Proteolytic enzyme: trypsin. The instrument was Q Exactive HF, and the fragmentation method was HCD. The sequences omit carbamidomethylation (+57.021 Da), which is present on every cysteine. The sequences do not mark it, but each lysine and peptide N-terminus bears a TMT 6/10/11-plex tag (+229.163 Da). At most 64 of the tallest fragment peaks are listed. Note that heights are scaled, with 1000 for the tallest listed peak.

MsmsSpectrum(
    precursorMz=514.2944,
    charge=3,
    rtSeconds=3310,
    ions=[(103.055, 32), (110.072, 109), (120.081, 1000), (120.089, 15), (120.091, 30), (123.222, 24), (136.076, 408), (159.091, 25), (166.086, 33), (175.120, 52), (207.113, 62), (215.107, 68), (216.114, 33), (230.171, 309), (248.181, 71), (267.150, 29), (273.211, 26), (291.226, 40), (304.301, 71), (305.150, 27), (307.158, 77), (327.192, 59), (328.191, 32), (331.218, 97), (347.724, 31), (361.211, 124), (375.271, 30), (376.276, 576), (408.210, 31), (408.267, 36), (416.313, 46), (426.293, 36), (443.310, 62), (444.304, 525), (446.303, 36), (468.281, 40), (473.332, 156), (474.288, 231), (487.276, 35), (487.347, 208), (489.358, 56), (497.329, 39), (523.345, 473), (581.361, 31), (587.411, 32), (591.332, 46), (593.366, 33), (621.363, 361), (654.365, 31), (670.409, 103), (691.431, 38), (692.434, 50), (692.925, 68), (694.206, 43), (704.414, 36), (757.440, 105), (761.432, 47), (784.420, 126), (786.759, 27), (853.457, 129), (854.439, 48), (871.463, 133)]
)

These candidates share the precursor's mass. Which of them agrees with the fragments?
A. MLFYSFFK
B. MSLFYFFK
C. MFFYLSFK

MLFYSFFK, option A. Matched b and y ions stand at 9 for A, 5 for B and 3 for C.

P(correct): 0.99
Assignments:
ion	m/z
imm F	120.08
y1	376.28
y2	523.35
imm Y	136.08
b3	621.36
intact tag	230.17
b2	474.29
b5	871.46
b5-H2O	853.46
b4	784.42
b1	361.21
y4	757.44
y3	670.41
y3-NH3++	327.19
a2	446.30
a3	593.37